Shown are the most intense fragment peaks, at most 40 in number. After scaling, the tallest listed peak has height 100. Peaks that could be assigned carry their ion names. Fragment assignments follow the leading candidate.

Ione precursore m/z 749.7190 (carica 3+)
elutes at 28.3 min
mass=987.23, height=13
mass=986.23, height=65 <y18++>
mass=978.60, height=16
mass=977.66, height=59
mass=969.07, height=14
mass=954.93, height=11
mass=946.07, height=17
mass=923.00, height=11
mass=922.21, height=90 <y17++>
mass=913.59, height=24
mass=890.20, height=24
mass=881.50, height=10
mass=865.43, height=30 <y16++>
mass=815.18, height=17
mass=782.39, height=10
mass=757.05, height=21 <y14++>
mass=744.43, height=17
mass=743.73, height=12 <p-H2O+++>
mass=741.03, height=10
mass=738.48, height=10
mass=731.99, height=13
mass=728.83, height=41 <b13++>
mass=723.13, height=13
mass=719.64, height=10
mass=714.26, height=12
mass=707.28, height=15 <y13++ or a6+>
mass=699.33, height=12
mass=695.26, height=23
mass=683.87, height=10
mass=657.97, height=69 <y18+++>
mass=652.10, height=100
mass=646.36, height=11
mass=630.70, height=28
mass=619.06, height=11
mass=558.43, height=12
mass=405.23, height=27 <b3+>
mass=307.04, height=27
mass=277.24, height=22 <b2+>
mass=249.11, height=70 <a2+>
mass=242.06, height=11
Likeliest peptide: YIQNTDVGKGNEHM(ox)ATVILK, probability 90%
Modifications: oxidation on M14
Calculated mass: 2246.1365 Da
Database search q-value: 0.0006
Source protein: Cytochrome b5 (Ccel_0362, B8I5T0)
Location: 73-92
Stretches of unproven order: Y1-I2, T5-D6, V7-H13, M14-K20

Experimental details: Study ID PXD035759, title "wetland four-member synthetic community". Recorded for this sample: organism: Ruminiclostridium cellulolyticum + Desulfovibrio vulgaris + Methanospirillum hungatei + Methanosaeta concilii; strain: H10 + Hildenborough + JF-1 + GP6; material: cells (quad-culture cell pellet); medium: modified VM medium with 10 g/L cellulose. Digestion of the proteins employed trypsin. MS/MS on LTQ Orbitrap Elite, fragmentation by HCD. Fragment tolerance: 0.5 m/z.